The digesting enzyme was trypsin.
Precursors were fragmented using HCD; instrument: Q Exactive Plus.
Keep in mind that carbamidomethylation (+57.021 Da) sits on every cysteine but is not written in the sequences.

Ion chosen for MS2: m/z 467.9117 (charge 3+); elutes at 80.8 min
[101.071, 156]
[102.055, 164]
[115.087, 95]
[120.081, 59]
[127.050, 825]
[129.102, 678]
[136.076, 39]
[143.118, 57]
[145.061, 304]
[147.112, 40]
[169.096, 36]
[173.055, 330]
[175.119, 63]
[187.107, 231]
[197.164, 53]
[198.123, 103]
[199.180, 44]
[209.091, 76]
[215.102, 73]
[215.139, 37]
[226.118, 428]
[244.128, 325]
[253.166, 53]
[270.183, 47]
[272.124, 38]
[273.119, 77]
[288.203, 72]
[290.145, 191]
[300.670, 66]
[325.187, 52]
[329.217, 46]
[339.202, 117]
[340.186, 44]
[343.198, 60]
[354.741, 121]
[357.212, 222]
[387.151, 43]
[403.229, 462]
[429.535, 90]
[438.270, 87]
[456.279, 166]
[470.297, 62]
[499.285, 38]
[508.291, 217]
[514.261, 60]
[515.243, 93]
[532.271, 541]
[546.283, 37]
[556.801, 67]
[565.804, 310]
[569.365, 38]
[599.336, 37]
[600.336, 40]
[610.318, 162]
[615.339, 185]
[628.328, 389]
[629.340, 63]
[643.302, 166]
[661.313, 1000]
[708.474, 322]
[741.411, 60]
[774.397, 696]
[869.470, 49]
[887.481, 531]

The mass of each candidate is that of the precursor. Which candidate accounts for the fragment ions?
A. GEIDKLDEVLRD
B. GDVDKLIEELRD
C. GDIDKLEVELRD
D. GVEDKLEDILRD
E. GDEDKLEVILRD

GDVDKLIEELRD, candidate B. The number of matched b and y ions is 3 for A, 15 for B, 6 for C, 3 for D and 6 for E.

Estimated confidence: 0.99
Fragment matches: 290.145 is y2; 403.229 is y3; 532.271 is y4; 661.313 is y5; 774.397 is y6; 887.481 is y7; 508.291 is y8^2+; 565.804 is y9^2+; 615.339 is y10^2+; 173.055 is b2; 272.124 is b3; 387.151 is b4; 515.243 is b5; 628.328 is b6; 741.411 is b7; 273.119 is y2-17; 514.261 is y4-18; 643.302 is y5-18; 869.470 is y7-18; 499.285 is y8-18^2+; 610.318 is b6-18; 145.061 is a2; 244.128 is a3; 600.336 is a6; 187.107 is int. DV-28; 215.102 is int. DV; 343.198 is int. VDK; 357.212 is int. DKL; 456.279 is int. VDKL; 470.297 is int. DKLI; 102.055 is immonium E